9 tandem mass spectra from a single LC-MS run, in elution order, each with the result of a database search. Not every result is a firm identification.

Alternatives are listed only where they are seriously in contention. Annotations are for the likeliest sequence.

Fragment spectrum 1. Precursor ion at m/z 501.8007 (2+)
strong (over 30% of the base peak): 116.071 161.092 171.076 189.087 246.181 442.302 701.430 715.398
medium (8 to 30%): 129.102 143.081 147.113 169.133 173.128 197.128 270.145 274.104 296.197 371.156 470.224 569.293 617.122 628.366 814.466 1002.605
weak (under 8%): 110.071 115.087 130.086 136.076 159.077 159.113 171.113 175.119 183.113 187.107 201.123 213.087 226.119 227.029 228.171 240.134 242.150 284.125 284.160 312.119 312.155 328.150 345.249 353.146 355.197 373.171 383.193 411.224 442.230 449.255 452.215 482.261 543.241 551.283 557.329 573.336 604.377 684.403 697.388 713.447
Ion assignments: [(701.43, "y6"), (161.09, "a2"), (189.09, "b2"), (171.08, "b2-18"), (569.29, "b6-18"), (129.10, "y1-18"), (147.11, "y1"), (130.09, "y1-17"), (604.38, "y5"), (284.16, "b3-18"), (482.26, "b5-18"), (684.40, "y6-17")]
Interpretation: STIPTSRLK (90%)
Calculated mass: 1001.5869 Da
Share of listed intensity explained: 27%
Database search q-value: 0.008
Another precursor seems to contribute: STVSADPVVK/2 at m/z 501.78, with y2 246.18, y3 345.25, y4 442.30, y5 557.33, y6 628.37, y7 715.40, y8 814.47

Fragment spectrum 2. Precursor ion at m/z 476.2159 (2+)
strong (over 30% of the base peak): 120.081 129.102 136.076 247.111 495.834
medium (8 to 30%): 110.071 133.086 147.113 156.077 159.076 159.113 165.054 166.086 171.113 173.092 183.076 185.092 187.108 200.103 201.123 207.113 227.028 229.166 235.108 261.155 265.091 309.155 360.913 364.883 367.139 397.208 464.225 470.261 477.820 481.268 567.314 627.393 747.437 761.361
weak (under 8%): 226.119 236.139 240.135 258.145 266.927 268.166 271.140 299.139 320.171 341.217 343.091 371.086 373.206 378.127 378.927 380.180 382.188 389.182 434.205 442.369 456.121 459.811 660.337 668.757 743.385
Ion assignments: no assignments
Interpretation: no reliable match

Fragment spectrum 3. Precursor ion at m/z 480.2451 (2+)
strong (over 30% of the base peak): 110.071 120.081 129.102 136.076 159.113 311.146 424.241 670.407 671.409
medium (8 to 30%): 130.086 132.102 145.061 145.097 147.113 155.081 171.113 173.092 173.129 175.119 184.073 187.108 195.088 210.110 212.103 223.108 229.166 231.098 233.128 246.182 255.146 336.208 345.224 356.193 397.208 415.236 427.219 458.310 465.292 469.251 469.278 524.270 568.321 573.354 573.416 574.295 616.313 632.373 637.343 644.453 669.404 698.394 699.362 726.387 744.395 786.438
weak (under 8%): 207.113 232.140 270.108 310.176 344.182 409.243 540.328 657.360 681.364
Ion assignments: [(129.10, "y1-18"), (136.08, "Y immonium"), (120.08, "F immonium"), (145.06, "b2"), (147.11, "y1"), (130.09, "y1-17"), (744.40, "y6"), (246.18, "y2"), (726.39, "y6-18"), (409.24, "y3"), (657.36, "y5")]
Interpretation: SGASFTYVK (95%)
Calculated mass: 958.4760 Da
Share of listed intensity explained: 25%
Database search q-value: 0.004

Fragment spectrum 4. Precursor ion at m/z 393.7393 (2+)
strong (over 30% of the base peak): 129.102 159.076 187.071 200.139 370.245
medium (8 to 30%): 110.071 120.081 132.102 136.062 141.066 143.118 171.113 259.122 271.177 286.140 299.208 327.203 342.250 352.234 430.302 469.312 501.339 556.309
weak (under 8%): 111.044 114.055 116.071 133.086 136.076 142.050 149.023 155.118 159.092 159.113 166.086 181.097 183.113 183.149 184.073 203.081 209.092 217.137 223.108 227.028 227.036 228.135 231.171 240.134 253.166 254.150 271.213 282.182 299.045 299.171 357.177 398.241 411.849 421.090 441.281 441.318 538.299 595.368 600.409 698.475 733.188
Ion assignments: [(159.08, "a2"), (370.25, "AVAK internal"), (187.07, "b2"), (501.34, "y5"), (132.10, "y1"), (430.30, "y4"), (271.18, "AKA internal"), (299.21, "VAK internal"), (286.14, "b3"), (556.31, "b6"), (538.30, "b6-18"), (357.18, "b4"), (600.41, "y6"), (231.17, "y2")]
Interpretation: DAVAKAVL (85%)
Calculated mass: 785.4647 Da
Share of listed intensity explained: 43%
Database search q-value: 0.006

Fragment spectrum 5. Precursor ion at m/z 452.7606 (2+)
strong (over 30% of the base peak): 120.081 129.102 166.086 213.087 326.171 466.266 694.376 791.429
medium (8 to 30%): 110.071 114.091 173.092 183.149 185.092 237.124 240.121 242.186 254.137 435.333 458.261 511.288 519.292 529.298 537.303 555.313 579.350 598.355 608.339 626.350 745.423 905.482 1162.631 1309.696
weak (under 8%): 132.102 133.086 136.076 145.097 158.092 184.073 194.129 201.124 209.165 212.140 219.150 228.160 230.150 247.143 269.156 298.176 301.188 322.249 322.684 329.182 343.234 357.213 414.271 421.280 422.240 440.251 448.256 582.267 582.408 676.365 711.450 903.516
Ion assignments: [(791.43, "y7"), (120.08, "F immonium"), (166.09, "y1"), (694.38, "y6"), (466.27, "y4"), (326.17, "b3"), (626.35, "PDIKTA internal"), (579.35, "y5"), (458.26, "DIKT internal"), (555.31, "PDIKT internal"), (237.12, "y2"), (183.15, "a2"), (357.21, "DIK internal"), (343.23, "IKT internal"), (298.18, "a3"), (448.26, "y4-18"), (301.19, "KTA internal"), (676.37, "y6-18"), (414.27, "IKTA internal")]
Interpretation: IPDIKTAF (98%)
Calculated mass: 903.5066 Da
Share of listed intensity explained: 46%
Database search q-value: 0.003

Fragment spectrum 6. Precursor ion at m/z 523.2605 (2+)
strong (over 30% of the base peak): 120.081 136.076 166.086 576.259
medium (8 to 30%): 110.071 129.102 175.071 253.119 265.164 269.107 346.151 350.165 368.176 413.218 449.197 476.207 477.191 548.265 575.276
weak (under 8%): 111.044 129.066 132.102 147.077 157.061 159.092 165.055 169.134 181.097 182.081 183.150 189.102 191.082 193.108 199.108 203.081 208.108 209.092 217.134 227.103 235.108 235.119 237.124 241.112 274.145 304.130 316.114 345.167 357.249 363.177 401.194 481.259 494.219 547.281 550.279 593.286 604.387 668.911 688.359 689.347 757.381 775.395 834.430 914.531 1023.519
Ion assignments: [(120.08, "F immonium"), (166.09, "y1"), (576.26, "b5-17"), (477.19, "b4-17"), (253.12, "y2"), (346.15, "b3-17"), (269.11, "HM internal"), (110.07, "H immonium"), (368.18, "HMV internal"), (476.21, "b4-18"), (575.28, "b5-18"), (175.07, "SS internal"), (235.12, "PH internal"), (235.11, "y2-18"), (147.08, "SS-28 internal"), (345.17, "b3-18"), (208.11, "b2-18"), (209.09, "b2-17"), (688.36, "b6-18"), (363.18, "b3"), (593.29, "b5"), (481.26, "HMVL internal"), (775.40, "b7-18"), (689.35, "b6-17"), (157.06, "SS-18 internal"), (494.22, "b4"), (241.11, "HM-28 internal")]
Interpretation: QPHMVLSSF (95%)
Calculated mass: 1044.5063 Da
Share of listed intensity explained: 65%
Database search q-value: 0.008

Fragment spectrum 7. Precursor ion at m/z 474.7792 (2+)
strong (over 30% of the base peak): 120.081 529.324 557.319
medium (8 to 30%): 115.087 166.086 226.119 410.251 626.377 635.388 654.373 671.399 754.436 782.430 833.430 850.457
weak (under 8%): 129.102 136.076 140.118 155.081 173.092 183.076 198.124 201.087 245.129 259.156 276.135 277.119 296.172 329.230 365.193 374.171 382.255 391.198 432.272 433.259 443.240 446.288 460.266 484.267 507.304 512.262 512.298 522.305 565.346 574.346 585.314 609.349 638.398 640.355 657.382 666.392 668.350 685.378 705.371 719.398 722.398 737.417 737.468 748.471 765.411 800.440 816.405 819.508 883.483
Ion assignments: [(120.08, "F immonium"), (166.09, "y1"), (635.39, "y5"), (748.47, "y6"), (173.09, "a2"), (522.31, "y4"), (565.35, "b5-18"), (666.39, "b6-18"), (819.51, "y7"), (183.08, "b2-18"), (201.09, "b2")]
Interpretation: EALIRTVF (90%)
Calculated mass: 947.5440 Da
Share of listed intensity explained: 15%
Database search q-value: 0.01

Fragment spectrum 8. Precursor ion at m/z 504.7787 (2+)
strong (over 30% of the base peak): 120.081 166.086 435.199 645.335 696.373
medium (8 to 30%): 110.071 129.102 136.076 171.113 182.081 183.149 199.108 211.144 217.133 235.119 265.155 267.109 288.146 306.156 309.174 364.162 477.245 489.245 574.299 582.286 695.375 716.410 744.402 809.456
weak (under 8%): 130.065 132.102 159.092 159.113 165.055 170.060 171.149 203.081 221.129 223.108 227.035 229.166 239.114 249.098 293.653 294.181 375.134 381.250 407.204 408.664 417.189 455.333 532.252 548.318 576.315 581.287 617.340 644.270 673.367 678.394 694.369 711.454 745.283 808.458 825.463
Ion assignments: [(120.08, "F immonium"), (166.09, "y1"), (645.34, "b6"), (435.20, "b4"), (744.40, "b7"), (364.16, "PHE internal"), (110.07, "H immonium"), (265.16, "y2"), (716.41, "a7"), (477.25, "HEPL internal"), (288.15, "b3-18"), (574.30, "PHEPL internal"), (306.16, "b3"), (617.34, "a6"), (407.20, "a4"), (825.46, "b8-18"), (673.37, "PHEPLV internal"), (532.25, "b5"), (417.19, "b4-18")]
Interpretation: APHEPLVVF (98%)
Calculated mass: 1007.5440 Da
Share of listed intensity explained: 48%
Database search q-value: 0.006

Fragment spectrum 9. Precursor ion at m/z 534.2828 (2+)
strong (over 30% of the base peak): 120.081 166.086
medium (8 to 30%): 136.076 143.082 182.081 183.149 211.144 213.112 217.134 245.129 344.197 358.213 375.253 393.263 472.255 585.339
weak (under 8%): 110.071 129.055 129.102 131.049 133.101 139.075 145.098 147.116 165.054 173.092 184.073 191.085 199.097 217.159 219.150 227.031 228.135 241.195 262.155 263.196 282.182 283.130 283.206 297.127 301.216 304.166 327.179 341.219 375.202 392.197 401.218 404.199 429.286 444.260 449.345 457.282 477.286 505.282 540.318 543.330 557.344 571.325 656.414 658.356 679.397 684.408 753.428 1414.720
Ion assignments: [(120.08, "F immonium"), (166.09, "y1"), (245.13, "PF internal"), (211.14, "b2"), (358.21, "b3"), (585.34, "b6"), (344.20, "PFV internal"), (217.13, "PF-28 internal"), (472.26, "PFVGA internal"), (183.15, "a2"), (557.34, "a6"), (401.22, "PFVG internal"), (228.14, "VGA internal"), (571.33, "PFVGAV internal"), (656.41, "a7"), (753.43, "b8-18"), (297.13, "y2"), (457.28, "b4"), (684.41, "b7"), (304.17, "FVG internal"), (429.29, "a4"), (375.20, "FVGA internal")]
Interpretation: LPFVGAVSMF (98%)
Calculated mass: 1066.5521 Da
Share of listed intensity explained: 59%
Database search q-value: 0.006

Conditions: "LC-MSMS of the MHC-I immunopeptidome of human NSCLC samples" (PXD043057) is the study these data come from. This sample is of Homo sapiens origin. Sample details: material: lung tumor tissue; clinical group: non-small cell lung carcinoma; extract: MHC class I immunoprecipitation (W6/32), eluted peptides. Enzyme field: none; sample not digested. Acquired on orbitrap.